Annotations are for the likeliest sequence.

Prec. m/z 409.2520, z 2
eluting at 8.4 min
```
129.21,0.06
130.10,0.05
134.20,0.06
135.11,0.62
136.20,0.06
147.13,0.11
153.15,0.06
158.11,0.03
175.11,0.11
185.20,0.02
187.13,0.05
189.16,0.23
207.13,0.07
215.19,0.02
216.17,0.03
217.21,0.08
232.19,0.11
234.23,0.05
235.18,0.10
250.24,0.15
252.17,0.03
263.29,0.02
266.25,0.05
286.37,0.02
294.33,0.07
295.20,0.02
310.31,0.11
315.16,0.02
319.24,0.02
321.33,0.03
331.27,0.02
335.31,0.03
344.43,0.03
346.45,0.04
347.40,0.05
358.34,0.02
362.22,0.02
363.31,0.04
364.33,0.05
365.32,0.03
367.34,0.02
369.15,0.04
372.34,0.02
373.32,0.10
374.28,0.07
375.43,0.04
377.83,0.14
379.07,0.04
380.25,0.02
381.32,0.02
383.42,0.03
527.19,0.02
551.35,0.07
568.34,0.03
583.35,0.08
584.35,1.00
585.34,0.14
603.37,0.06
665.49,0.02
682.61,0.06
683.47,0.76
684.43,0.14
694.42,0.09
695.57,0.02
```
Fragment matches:
y1	153.15
y2	250.24
y3	364.33
y5	584.35
y6	683.47
b2	234.23
b5	568.34
y1-H2O	135.11
y2-H2O	232.19
b2-H2O	216.17
b2-NH3	217.21
b5-NH3	551.35
a3	263.29
y5 M+1	585.34
y6 M+1	684.43
Sequence: K(+6)VGYNPK(+6), probability 99%
Elemental formula: C25[13C]12H60N10O10
Matched intensity: 57%
Cleavages seen: 5 of 6
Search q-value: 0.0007
Protein match: Elongation factor 1-alpha (TEF1, P02994)
Protein positions: 178-184
Protein's organism: Saccharomyces cerevisiae
Neutral mass: 816.489 Da
Order not shown by the fragments: G3-Y4

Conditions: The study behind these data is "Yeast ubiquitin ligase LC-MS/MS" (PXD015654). organism=Saccharomyces cerevisiae. The sample: material: cells; medium: synthetic complete medium (SILAC light/heavy); time: early logarithmic phase. For digestion, trypsin was used. Spectra were recorded on LTQ Orbitrap Velos using CID fragmentation. Fragment m/z values are accurate only to about 0.5.